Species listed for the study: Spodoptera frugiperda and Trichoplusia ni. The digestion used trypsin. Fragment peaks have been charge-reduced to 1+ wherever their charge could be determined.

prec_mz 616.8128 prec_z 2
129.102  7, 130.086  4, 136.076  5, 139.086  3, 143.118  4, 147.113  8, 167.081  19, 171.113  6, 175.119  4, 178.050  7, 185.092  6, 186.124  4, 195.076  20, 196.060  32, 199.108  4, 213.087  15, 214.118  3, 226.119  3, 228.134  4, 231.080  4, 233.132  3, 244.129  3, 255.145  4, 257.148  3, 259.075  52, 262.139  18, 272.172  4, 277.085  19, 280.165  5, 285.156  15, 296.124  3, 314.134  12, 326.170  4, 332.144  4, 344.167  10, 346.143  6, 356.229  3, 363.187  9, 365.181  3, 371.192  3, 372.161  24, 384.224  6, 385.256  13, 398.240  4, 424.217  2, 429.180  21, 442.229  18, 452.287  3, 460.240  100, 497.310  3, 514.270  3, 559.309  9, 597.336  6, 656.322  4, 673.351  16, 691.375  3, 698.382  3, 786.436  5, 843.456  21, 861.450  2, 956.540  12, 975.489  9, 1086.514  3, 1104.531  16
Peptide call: EM[+15.9949]LGINVPTDK
Probability correct: 0.99
Share of listed intensity explained: 67% | Bond coverage: 9 of 10 | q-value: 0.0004 | Measured neutral mass: 1231.611 Da | Order not fixed by the main ion series: E1-M2
Marked peaks: 129.102 = y1-H2O | 130.086 = y1-NH3 | 143.118 = int. LG-CO | 147.113 = y1 | 171.113 = int. LG | 186.124 = int. NV-CO | 199.108 = int. PT | 213.087 = b2-CH4SO | 214.118 = int. NV | 228.134 = int. IN | 244.129 = y2-H2O | 259.075 = b2-H2O | 262.139 = y2 | 277.085 = b2 | 285.156 = int. GIN | 296.124 = int. PTD-H2O | 314.134 = int. PTD | 326.170 = b3-CH4SO | 363.187 = y3 | 372.161 = b3-H2O | 384.224 = int. GINV | 398.240 = int. LGIN | 429.180 = b4-H2O | 442.229 = y4-H2O | 460.240 = y4 | 559.309 = y5 | 656.322 = y6-NH3 | 673.351 = y6 | 786.436 = y7 | 843.456 = y8 | 956.540 = y9 | 1086.514 = b10